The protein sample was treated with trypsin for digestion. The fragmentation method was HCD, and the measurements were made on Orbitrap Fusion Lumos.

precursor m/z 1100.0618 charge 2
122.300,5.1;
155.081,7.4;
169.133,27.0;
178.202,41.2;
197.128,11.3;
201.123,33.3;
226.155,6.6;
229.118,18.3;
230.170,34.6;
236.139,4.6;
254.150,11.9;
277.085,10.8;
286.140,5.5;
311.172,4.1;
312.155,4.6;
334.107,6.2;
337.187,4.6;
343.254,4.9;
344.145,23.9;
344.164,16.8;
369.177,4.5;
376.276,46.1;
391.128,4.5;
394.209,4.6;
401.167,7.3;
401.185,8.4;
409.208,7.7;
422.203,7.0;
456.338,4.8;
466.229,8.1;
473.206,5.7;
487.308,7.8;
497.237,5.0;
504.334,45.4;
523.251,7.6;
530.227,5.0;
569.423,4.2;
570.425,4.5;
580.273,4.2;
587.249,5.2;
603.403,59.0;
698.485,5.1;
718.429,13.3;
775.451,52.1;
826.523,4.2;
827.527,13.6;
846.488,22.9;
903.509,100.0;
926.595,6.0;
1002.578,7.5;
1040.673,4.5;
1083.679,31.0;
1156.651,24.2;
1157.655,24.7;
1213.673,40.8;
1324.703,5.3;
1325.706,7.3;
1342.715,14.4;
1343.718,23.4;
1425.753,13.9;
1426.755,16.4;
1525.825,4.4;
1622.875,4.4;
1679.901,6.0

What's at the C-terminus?
It is lysine (K).

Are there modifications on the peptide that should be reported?
Modified: yes (oxidation on M8 and a TMT 6/10/11-plex tag on K20).

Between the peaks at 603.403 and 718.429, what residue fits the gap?
Observed difference: 115.026. Matching residue: aspartate (D). Residue mass: 115.027.

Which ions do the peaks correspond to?
376.28 y1 +K[+229.1629]
504.33 y2 +Q
603.40 y3 +V
718.43 y4 +D
775.45 y5 +G
846.49 y6 +A
903.51 y7 +G
1002.58 y8 +V
1156.65 y10 +GP
1213.67 y11 +G
1342.72 y12 +E
229.12 b2 +DI
344.15 b3 +D
487.31 y2-NH3
1324.70 y12-H2O
1425.75 y13-CH4SO
201.12 a2
155.08 internal-GP
169.13 internal-PV-CO
197.13 internal-PV
254.15 internal-GPV
277.09 internal-M[+15.9949]E
286.14 internal-DLG
311.17 internal-GGPV
334.11 internal-M[+15.9949]EG
344.16 internal-PVM[+15.9949]
391.13 internal-M[+15.9949]EGG
401.19 internal-GPVM[+15.9949]
473.21 internal-PVM[+15.9949]E
497.24 internal-PVGAGD
530.23 internal-PVM[+15.9949]EG
587.25 internal-PVM[+15.9949]EGG
230.17 whole tag
1157.66 y10 M+1
1325.71 y12-H2O M+1
1343.72 y12 M+1
1426.76 y13-CH4SO M+1

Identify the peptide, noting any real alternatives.
DIDLGPVM[+15.9949]EGGPVGAGDVQK[+229.1629]
Confidence: 0.98

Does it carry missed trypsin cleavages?
There are none.